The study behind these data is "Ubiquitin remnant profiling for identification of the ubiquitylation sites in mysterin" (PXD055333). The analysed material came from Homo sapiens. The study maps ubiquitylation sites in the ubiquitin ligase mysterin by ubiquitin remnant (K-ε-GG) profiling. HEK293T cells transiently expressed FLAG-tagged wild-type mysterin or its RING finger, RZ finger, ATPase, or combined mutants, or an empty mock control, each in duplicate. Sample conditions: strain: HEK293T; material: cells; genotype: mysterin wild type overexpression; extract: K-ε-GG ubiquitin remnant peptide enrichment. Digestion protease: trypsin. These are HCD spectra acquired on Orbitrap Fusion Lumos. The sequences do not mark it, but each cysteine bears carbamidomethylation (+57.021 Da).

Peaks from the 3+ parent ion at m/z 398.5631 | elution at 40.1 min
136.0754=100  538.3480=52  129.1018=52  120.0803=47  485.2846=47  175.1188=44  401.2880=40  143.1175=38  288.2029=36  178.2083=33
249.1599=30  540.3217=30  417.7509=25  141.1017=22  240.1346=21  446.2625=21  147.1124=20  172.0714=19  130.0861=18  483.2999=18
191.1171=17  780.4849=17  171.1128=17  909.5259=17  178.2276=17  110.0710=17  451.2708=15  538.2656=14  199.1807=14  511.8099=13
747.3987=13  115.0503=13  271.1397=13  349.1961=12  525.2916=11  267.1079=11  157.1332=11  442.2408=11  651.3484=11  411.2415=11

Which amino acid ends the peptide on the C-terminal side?
The residue is arginine (R).

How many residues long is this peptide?
The peptide is 9 residues long.

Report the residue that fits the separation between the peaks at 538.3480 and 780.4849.
The distance between the peaks is 242.1369, which fits the residue mass of lysine (K) with a diglycine remnant of ubiquitin, 242.1379.

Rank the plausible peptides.
#1 NGIEK(gg)HLLR - 99%

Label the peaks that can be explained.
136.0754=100[n/a]  538.3480=52[y4+]  129.1018=52[n/a]  120.0803=47[n/a]  485.2846=47[n/a]  175.1188=44[y1+]  401.2880=40[y3+]  143.1175=38[n/a]  288.2029=36[y2+]  178.2083=33[n/a]
249.1599=30[n/a]  540.3217=30[y8++]  417.7509=25[n/a]  141.1017=22[n/a]  240.1346=21[n/a]  446.2625=21[y6-H2O++]  147.1124=20[n/a]  172.0714=19[b2+]  130.0861=18[n/a]  483.2999=18[n/a]
191.1171=17[n/a]  780.4849=17[y5+]  171.1128=17[n/a]  909.5259=17[y6+]  178.2276=17[n/a]  110.0710=17[immonium H]  451.2708=15[n/a]  538.2656=14[n/a]  199.1807=14[n/a]  511.8099=13[y7++]
747.3987=13[n/a]  115.0503=13[n/a]  271.1397=13[n/a]  349.1961=12[n/a]  525.2916=11[n/a]  267.1079=11[n/a]  157.1332=11[n/a]  442.2408=11[n/a]  651.3484=11[n/a]  411.2415=11[n/a]

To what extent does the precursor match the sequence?
The theoretical value, m/z 398.5632, yields a relative error of -0.2 ppm.

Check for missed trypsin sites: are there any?
No site was missed.

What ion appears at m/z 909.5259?
mz=909.5259; ion=y6+; description=the last 6 residues (EKHLLR), charge 1+

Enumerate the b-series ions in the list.
b2.